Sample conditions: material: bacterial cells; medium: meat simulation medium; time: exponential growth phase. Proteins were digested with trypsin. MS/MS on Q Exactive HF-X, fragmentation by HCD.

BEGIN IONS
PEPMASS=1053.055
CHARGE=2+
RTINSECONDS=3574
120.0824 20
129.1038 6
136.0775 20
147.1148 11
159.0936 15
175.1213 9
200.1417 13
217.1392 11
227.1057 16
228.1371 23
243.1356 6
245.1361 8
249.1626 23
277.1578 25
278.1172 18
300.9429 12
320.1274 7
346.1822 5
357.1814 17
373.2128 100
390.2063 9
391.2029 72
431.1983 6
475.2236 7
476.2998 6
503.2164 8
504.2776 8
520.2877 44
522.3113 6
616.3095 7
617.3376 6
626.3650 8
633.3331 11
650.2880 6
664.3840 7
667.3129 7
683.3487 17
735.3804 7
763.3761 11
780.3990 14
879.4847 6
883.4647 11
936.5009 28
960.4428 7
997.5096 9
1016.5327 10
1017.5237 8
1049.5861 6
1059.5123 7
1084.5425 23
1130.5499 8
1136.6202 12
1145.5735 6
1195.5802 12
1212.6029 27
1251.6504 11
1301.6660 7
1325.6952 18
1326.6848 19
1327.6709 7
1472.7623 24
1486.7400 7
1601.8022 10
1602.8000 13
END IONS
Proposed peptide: IYNLEFIQSNSLYFPEK
Assignment confidence: highly likely, 90%
Competing matches: none
PTMs: none; Elemental formula: C100H145N21O29; Calculated monoisotopic mass: 2104.0517 Da; Share of listed intensity explained: 68%; Bond coverage: 13 of 16; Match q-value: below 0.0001; Order not fixed by the main ion series: I1-Y2, S11-L12, P15-E16
Labelled peaks: 147.11: y1 | 373.21: y3 | 520.29: y4 | 683.35: y5 | 883.46: y7 | 997.51: y8 | 1084.54: y9 | 1212.60: y10 | 1325.70: y11 | 1472.76: y12 | 1601.80: y13 | 277.16: b2 | 391.20: b3 | 633.33: b5 | 780.40: b6 | 129.10: y1-H2O | 1195.58: y10-NH3 | 616.31: b5-NH3 | 763.38: b6-NH3 | 249.16: a2 | 200.14: int(NL-CO) | 227.11: int(PE) | 228.14: int(NL) | 243.14: int(LE) | 278.12: int(YN) | 357.18: int(NLE) | 390.21: int(LEF) | 120.08: Imm-F | 136.08: Imm-Y | 1602.80: y13 13C